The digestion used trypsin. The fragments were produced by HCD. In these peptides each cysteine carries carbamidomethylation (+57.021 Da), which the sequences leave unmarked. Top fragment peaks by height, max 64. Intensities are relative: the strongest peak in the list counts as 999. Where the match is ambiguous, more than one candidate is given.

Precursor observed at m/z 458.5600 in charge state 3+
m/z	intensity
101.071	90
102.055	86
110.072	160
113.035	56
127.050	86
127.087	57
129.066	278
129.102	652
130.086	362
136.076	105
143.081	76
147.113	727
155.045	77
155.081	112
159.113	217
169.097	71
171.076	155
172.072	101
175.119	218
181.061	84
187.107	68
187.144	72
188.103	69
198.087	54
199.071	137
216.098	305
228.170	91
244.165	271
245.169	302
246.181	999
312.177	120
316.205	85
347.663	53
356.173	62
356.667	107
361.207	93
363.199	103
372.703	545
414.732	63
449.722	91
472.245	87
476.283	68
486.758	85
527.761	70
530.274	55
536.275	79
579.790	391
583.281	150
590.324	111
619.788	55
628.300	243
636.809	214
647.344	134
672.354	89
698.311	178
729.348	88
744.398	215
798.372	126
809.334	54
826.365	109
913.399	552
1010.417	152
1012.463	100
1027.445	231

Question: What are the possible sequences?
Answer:
1) TNSQDRPVDDVK - 0.99

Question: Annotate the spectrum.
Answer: 101.071 (immonium Q) | 129.102 (y1-H2O) | 130.086 (y1-NH3) | 147.113 (y1) | 188.103 (a2) | 198.087 (b2-H2O) | 199.071 (b2-NH3) | 216.098 (b2) | 228.170 (y2-H2O) | 246.181 (y2) | 361.207 (y3) | 414.732 (y7 2+) | 449.722 (b8 2+) | 472.245 (y8 2+) | 527.761 (y9-NH3 2+) | 536.275 (y9 2+) | 579.790 (y10 2+) | 628.300 (y11-NH3 2+) | 636.809 (y11 2+) | 672.354 (y6)

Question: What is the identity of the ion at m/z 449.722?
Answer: The ion at m/z 449.722 is b8 2+, corresponding to the first 8 residues (TNSQDRPV), charge 2+.